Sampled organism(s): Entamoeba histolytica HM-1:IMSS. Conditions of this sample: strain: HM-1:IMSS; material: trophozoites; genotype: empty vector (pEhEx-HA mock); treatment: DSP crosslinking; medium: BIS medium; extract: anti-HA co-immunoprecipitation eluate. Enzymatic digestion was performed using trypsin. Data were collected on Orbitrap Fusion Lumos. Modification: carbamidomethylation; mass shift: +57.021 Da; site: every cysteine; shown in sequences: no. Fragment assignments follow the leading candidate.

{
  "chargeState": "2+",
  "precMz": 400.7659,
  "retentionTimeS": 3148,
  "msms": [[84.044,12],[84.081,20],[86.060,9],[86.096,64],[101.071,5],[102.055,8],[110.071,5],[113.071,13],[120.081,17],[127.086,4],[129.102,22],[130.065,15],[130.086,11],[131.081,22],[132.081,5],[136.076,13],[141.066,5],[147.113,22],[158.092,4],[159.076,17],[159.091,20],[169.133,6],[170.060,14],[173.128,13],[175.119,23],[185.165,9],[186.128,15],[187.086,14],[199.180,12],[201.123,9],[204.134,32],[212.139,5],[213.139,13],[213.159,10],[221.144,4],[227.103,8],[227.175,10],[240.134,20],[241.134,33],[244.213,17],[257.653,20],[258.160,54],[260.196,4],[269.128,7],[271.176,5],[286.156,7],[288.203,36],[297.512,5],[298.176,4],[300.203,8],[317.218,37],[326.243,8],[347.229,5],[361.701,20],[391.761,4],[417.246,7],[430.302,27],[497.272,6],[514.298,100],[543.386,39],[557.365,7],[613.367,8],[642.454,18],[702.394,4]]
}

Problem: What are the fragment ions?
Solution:
imm. K-NH3 84.081
imm. L/I 86.096
y1-H2O 129.102
y1-NH3 130.086
a2 131.081
b2-H2O 141.066
y1 147.113
b2 159.076
y2 204.134
b3-H2O 240.134
y3 317.218
internal-VLI 326.243
precursor-H2O 2+ 391.761
y4 430.302
y5 543.386
y6 642.454

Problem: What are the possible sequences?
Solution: GTVLILGK
Posterior probability: 99%

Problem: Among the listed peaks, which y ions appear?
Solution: y1, y2, y3, y4, y5 and y6.